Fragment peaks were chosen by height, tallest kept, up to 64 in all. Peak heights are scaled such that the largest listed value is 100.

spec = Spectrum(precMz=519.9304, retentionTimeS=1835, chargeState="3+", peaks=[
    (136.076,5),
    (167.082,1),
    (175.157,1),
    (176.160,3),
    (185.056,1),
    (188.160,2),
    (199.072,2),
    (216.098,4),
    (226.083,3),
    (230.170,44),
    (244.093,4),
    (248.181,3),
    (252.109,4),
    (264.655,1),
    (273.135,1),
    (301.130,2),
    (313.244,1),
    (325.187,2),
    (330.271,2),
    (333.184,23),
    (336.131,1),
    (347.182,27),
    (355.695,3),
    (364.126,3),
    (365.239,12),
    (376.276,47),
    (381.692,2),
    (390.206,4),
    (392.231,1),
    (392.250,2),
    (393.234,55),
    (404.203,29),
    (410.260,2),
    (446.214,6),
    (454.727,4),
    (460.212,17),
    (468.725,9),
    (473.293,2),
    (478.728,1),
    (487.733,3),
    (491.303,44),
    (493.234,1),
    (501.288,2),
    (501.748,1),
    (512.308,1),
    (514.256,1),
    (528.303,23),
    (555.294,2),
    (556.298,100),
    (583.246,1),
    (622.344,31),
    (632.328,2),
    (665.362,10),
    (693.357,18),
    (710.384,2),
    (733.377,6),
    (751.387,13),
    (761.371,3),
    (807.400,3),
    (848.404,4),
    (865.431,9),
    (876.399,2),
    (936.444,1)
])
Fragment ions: 556.298 (b2), 393.234 (b1), 376.276 (y1), 230.170 (tag ion), 491.303 (y2), 622.344 (y3), 404.203 (b4^2), 347.182 (b3^2), 528.303 (a2), 693.357 (b3), 460.212 (b5-NH3^2), 751.387 (y4), 365.239 (a1), 665.362 (a3), 865.431 (y5), 468.725 (b5^2), 733.377 (y4-H2O), 136.076 (imm(Y)), 216.098 (internal NE-CO), 848.404 (y5-NH3), 244.093 (internal NE), 252.109 (internal HN), 226.083 (internal NE-H2O), 807.400 (b4), 301.130 (internal YH), 473.293 (y2-H2O), 583.246 (b7-NH3^2), 501.748 (y6^2), 273.135 (internal YH-CO), 493.234 (y6-NH3^2), 514.256 (prec-NH3^3), 936.444 (b5)
Assignment: [TMT6plex]-YYHNEMDK[TMT6plex] - 99%
Precursor mass error: -0.3 ppm | Backbone bonds with an ion: 7 of 7 | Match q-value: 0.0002 | Source protein: Inosine-5'-monophosphate dehydrogenase (ras, Q07152) | Residues whose order the peaks leave open: none

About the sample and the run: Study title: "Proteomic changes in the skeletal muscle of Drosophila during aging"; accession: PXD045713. The biological source of the sample is Drosophila melanogaster. Sample conditions: run type: fraction series; strain: w1118; material: thorax (skeletal muscle), male; mixed conditions: age 1 week and 8 weeks; fraction: 14. For digestion, trypsin was used. Acquired on Orbitrap Fusion with HCD.